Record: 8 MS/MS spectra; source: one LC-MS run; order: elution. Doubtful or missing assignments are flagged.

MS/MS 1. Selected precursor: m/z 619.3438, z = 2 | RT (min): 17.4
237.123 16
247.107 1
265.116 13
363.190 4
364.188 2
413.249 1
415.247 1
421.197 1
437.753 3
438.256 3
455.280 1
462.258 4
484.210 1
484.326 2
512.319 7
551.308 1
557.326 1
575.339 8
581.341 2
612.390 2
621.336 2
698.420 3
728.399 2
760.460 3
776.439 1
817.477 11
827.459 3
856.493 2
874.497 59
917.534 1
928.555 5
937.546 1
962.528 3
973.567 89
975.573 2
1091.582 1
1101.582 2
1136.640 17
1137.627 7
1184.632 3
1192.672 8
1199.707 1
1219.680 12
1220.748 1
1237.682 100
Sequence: TYVGGK[+57.0215]LVSEK
Conf.: 90%
Interpreted peaks:
237.123 16 a2
247.107 1 b2-H2O
265.116 13 b2
363.190 4 y3
364.188 2 b3
413.249 1 int(GGK[+57.0215]L)
415.247 1 unassigned
421.197 1 unassigned
437.753 3 y8++
438.256 3 b8++
455.280 1 unassigned
462.258 4 y4
484.210 1 unassigned
484.326 2 unassigned
512.319 7 unassigned
551.308 1 unassigned
557.326 1 y5-H2O
575.339 8 y5
581.341 2 unassigned
612.390 2 unassigned
621.336 2 unassigned
698.420 3 unassigned
728.399 2 unassigned
760.460 3 y6
776.439 1 b7
817.477 11 y7
827.459 3 unassigned
856.493 2 y8-H2O
874.497 59 y8
917.534 1 unassigned
928.555 5 unassigned
937.546 1 unassigned
962.528 3 b9
973.567 89 y9
975.573 2 unassigned
1091.582 1 b10
1101.582 2 unassigned
1136.640 17 y10
1137.627 7 unassigned
1184.632 3 unassigned
1192.672 8 unassigned
1199.707 1 unassigned
1219.680 12 unassigned
1220.748 1 unassigned
1237.682 100 precursor

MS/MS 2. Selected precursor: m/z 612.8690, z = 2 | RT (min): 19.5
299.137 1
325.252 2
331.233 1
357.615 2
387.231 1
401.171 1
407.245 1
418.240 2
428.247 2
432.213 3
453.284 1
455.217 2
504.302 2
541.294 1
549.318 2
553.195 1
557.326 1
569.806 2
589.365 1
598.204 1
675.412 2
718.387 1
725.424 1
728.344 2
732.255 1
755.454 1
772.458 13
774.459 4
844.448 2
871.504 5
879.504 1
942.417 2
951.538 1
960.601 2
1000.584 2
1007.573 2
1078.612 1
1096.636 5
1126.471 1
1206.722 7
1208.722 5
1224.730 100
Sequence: KPQVPSSAVIAK
Conf.: 75%
Alternatives: something unlisted (25%)
Interpreted peaks:
299.137 1 unassigned
325.252 2 unassigned
331.233 1 y3
357.615 2 unassigned
387.231 1 unassigned
401.171 1 unassigned
407.245 1 unassigned
418.240 2 unassigned
428.247 2 unassigned
432.213 3 unassigned
453.284 1 b4
455.217 2 unassigned
504.302 2 b10++
541.294 1 unassigned
549.318 2 unassigned
553.195 1 unassigned
557.326 1 unassigned
569.806 2 unassigned
589.365 1 unassigned
598.204 1 unassigned
675.412 2 y7
718.387 1 unassigned
725.424 1 unassigned
728.344 2 unassigned
732.255 1 unassigned
755.454 1 unassigned
772.458 13 y8
774.459 4 unassigned
844.448 2 unassigned
871.504 5 unassigned
879.504 1 unassigned
942.417 2 unassigned
951.538 1 unassigned
960.601 2 unassigned
1000.584 2 unassigned
1007.573 2 b10
1078.612 1 b11
1096.636 5 y11
1126.471 1 unassigned
1206.722 7 unassigned
1208.722 5 unassigned
1224.730 100 precursor

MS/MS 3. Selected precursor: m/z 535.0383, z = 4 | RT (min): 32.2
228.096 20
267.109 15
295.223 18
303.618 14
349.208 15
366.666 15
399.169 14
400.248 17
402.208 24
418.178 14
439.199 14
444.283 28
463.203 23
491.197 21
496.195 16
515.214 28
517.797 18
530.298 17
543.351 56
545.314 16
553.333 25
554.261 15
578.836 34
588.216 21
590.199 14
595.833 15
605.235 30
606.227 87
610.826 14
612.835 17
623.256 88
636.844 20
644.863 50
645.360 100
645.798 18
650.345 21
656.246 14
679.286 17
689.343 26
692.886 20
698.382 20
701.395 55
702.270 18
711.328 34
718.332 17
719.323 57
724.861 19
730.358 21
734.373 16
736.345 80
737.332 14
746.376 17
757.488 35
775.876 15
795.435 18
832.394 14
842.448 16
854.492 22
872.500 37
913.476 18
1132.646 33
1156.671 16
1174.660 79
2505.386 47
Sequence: not identified

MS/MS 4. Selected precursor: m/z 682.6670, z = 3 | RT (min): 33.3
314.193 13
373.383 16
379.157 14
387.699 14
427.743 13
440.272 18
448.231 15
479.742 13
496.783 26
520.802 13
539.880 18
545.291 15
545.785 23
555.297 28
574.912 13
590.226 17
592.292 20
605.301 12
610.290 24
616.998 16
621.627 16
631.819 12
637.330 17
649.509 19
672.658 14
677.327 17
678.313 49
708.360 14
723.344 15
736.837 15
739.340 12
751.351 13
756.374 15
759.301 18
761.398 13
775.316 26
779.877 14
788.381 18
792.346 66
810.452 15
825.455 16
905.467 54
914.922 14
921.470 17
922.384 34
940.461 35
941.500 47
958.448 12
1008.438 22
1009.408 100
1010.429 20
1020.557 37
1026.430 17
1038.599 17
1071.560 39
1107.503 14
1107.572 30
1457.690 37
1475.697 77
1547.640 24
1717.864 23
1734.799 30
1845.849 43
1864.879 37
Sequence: ALQGTTPGVNVS[-18.0106]FNSGNMNR
Conf.: 35%
Alternatives: something unlisted (65%)
Interpreted peaks:
314.193 13 unassigned
373.383 16 unassigned
379.157 14 unassigned
387.699 14 unassigned
427.743 13 unassigned
440.272 18 unassigned
448.231 15 unassigned
479.742 13 unassigned
496.783 26 unassigned
520.802 13 unassigned
539.880 18 unassigned
545.291 15 unassigned
545.785 23 unassigned
555.297 28 unassigned
574.912 13 unassigned
590.226 17 unassigned
592.292 20 unassigned
605.301 12 unassigned
610.290 24 unassigned
616.998 16 unassigned
621.627 16 unassigned
631.819 12 unassigned
637.330 17 unassigned
649.509 19 unassigned
672.658 14 unassigned
677.327 17 unassigned
678.313 49 y6
708.360 14 b8-H2O
723.344 15 unassigned
736.837 15 unassigned
739.340 12 unassigned
751.351 13 unassigned
756.374 15 unassigned
759.301 18 unassigned
761.398 13 unassigned
775.316 26 y7-NH3
779.877 14 y15-NH3++
788.381 18 y15++
792.346 66 y7
810.452 15 unassigned
825.455 16 b9
905.467 54 unassigned
914.922 14 unassigned
921.470 17 b10-H2O
922.384 34 y8-NH3
940.461 35 unassigned
941.500 47 unassigned
958.448 12 unassigned
1008.438 22 y9
1009.408 100 unassigned
1010.429 20 unassigned
1020.557 37 b11-H2O
1026.430 17 unassigned
1038.599 17 unassigned
1071.560 39 unassigned
1107.503 14 y10
1107.572 30 b12
1457.690 37 y14-NH3
1475.697 77 unassigned
1547.640 24 unassigned
1717.864 23 unassigned
1734.799 30 unassigned
1845.849 43 unassigned
1864.879 37 unassigned

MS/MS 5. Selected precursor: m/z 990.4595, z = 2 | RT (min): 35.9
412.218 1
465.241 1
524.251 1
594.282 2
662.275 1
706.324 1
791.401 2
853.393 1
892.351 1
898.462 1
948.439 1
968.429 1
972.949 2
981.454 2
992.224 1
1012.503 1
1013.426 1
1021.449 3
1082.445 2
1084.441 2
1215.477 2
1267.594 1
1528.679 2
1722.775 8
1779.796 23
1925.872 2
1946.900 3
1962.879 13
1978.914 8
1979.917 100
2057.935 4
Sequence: SLGPGSTNALNDFNEANMK
Conf.: 90%
Interpreted peaks:
412.218 1 b5
465.241 1 unassigned
524.251 1 unassigned
594.282 2 unassigned
662.275 1 unassigned
706.324 1 y6
791.401 2 unassigned
853.393 1 y7
892.351 1 unassigned
898.462 1 b10
948.439 1 unassigned
968.429 1 y8
972.949 2 unassigned
981.454 2 precursor-H2O++
992.224 1 unassigned
1012.503 1 b11
1013.426 1 unassigned
1021.449 3 unassigned
1082.445 2 y9
1084.441 2 unassigned
1215.477 2 unassigned
1267.594 1 unassigned
1528.679 2 unassigned
1722.775 8 y16
1779.796 23 y17
1925.872 2 unassigned
1946.900 3 unassigned
1962.879 13 unassigned
1978.914 8 unassigned
1979.917 100 precursor
2057.935 4 unassigned

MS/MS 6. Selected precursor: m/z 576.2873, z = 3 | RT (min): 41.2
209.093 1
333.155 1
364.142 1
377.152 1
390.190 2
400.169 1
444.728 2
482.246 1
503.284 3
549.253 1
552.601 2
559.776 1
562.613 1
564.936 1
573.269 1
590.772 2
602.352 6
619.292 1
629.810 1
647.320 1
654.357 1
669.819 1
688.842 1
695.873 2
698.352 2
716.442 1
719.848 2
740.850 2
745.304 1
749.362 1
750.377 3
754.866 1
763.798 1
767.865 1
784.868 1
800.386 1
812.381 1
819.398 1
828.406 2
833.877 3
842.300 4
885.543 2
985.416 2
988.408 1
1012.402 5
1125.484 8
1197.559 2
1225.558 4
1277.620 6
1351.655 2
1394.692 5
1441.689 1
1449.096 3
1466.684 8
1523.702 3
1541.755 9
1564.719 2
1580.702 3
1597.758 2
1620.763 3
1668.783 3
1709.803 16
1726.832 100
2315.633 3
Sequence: ANFTGTPDGLIVIENK, carrying a potassium ion in place of a proton (+37.956 Da) at an undetermined site
Conf.: 90%
Interpreted peaks:
209.093 1 unassigned
333.155 1 b3
364.142 1 unassigned
377.152 1 unassigned
390.190 2 unassigned
400.169 1 unassigned
444.728 2 unassigned
482.246 1 unassigned
503.284 3 y4
549.253 1 unassigned
552.601 2 y15+++
559.776 1 y10-NH3++
562.613 1 unassigned
564.936 1 unassigned
573.269 1 unassigned
590.772 2 unassigned
602.352 6 y5
619.292 1 unassigned
629.810 1 unassigned
647.320 1 y12++
654.357 1 unassigned
669.819 1 unassigned
688.842 1 y13-H2O++
695.873 2 unassigned
698.352 2 unassigned
716.442 1 unassigned
719.848 2 unassigned
740.850 2 unassigned
745.304 1 unassigned
749.362 1 unassigned
750.377 3 unassigned
754.866 1 unassigned
763.798 1 unassigned
767.865 1 unassigned
784.868 1 unassigned
800.386 1 unassigned
812.381 1 unassigned
819.398 1 y15-H2O++
828.406 2 y15++
833.877 3 unassigned
842.300 4 b8
885.543 2 y8
985.416 2 unassigned
988.408 1 unassigned
1012.402 5 b10
1125.484 8 b11
1197.559 2 unassigned
1225.558 4 unassigned
1277.620 6 unassigned
1351.655 2 unassigned
1394.692 5 y13
1441.689 1 unassigned
1449.096 3 unassigned
1466.684 8 b14
1523.702 3 unassigned
1541.755 9 y14
1564.719 2 unassigned
1580.702 3 unassigned
1597.758 2 unassigned
1620.763 3 unassigned
1668.783 3 unassigned
1709.803 16 unassigned
1726.832 100 precursor
2315.633 3 unassigned

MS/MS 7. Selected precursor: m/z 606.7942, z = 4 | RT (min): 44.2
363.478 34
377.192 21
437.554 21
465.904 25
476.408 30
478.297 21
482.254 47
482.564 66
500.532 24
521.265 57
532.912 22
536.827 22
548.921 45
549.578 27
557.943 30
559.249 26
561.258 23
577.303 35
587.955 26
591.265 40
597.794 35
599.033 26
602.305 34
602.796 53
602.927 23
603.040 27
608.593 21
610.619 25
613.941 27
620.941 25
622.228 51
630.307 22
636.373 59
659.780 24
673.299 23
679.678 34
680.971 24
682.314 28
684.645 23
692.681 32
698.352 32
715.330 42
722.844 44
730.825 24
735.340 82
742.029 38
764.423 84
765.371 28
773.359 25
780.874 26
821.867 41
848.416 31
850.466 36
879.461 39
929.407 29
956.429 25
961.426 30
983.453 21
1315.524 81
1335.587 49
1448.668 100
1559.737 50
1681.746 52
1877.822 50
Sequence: EAMGHNLIILQEGTDQSAFALK plus a calcium ion in place of two protons (+37.947 Da), site not determined
Conf.: 40%
Alternatives: something unlisted (60%)
Interpreted peaks:
363.478 34 unassigned
377.192 21 unassigned
437.554 21 unassigned
465.904 25 unassigned
476.408 30 unassigned
478.297 21 y4
482.254 47 unassigned
482.564 66 unassigned
500.532 24 unassigned
521.265 57 unassigned
532.912 22 unassigned
536.827 22 unassigned
548.921 45 unassigned
549.578 27 unassigned
557.943 30 unassigned
559.249 26 unassigned
561.258 23 unassigned
577.303 35 unassigned
587.955 26 unassigned
591.265 40 unassigned
597.794 35 unassigned
599.033 26 unassigned
602.305 34 b11-NH3++
602.796 53 unassigned
602.927 23 unassigned
603.040 27 unassigned
608.593 21 unassigned
610.619 25 unassigned
613.941 27 unassigned
620.941 25 unassigned
622.228 51 unassigned
630.307 22 unassigned
636.373 59 y6
659.780 24 unassigned
673.299 23 unassigned
679.678 34 unassigned
680.971 24 unassigned
682.314 28 unassigned
684.645 23 unassigned
692.681 32 unassigned
698.352 32 y19+++
715.330 42 unassigned
722.844 44 b13++
730.825 24 unassigned
735.340 82 unassigned
742.029 38 y20+++
764.423 84 y7
765.371 28 unassigned
773.359 25 b14++
780.874 26 unassigned
821.867 41 b15-H2O++
848.416 31 b8-H2O
850.466 36 unassigned
879.461 39 y8
929.407 29 b17-H2O++
956.429 25 unassigned
961.426 30 unassigned
983.453 21 unassigned
1315.524 81 unassigned
1335.587 49 unassigned
1448.668 100 unassigned
1559.737 50 unassigned
1681.746 52 unassigned
1877.822 50 unassigned

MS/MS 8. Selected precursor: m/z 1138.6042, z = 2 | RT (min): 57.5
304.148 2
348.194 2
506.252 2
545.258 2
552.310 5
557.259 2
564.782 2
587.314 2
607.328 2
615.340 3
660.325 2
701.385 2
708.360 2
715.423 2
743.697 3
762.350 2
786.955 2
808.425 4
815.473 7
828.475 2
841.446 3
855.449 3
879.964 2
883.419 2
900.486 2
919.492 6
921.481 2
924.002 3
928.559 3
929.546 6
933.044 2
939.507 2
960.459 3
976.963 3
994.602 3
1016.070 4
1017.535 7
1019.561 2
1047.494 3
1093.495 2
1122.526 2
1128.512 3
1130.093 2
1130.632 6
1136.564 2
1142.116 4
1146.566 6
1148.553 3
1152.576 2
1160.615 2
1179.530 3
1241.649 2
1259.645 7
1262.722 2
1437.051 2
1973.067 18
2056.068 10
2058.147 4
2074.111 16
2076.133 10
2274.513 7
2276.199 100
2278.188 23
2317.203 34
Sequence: TADEKNTSLSVLPIVGTFVTPS
Conf.: 90%
Interpreted peaks:
304.148 2 y3
348.194 2 int(TFV)
506.252 2 unassigned
545.258 2 b5
552.310 5 unassigned
557.259 2 unassigned
564.782 2 b11-H2O++
587.314 2 unassigned
607.328 2 unassigned
615.340 3 unassigned
660.325 2 unassigned
701.385 2 unassigned
708.360 2 y7
715.423 2 unassigned
743.697 3 unassigned
762.350 2 unassigned
786.955 2 unassigned
808.425 4 unassigned
815.473 7 unassigned
828.475 2 unassigned
841.446 3 unassigned
855.449 3 b17-NH3++
879.964 2 unassigned
883.419 2 unassigned
900.486 2 unassigned
919.492 6 unassigned
921.481 2 unassigned
924.002 3 unassigned
928.559 3 unassigned
929.546 6 unassigned
933.044 2 unassigned
939.507 2 unassigned
960.459 3 b9
976.963 3 unassigned
994.602 3 unassigned
1016.070 4 unassigned
1017.535 7 unassigned
1019.561 2 unassigned
1047.494 3 b10
1093.495 2 unassigned
1122.526 2 unassigned
1128.512 3 unassigned
1130.093 2 precursor-NH3++
1130.632 6 y11
1136.564 2 unassigned
1142.116 4 unassigned
1146.566 6 b11
1148.553 3 unassigned
1152.576 2 unassigned
1160.615 2 unassigned
1179.530 3 unassigned
1241.649 2 b12-H2O
1259.645 7 b12
1262.722 2 unassigned
1437.051 2 unassigned
1973.067 18 b19
2056.068 10 b20-H2O
2058.147 4 unassigned
2074.111 16 b20
2076.133 10 unassigned
2274.513 7 unassigned
2276.199 100 precursor
2278.188 23 unassigned
2317.203 34 unassigned

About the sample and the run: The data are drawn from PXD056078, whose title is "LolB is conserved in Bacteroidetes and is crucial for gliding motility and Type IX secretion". Organism of origin: Flavobacterium johnsoniae. The proteins had been digested by trypsin. The measurements were made on timsTOF Pro.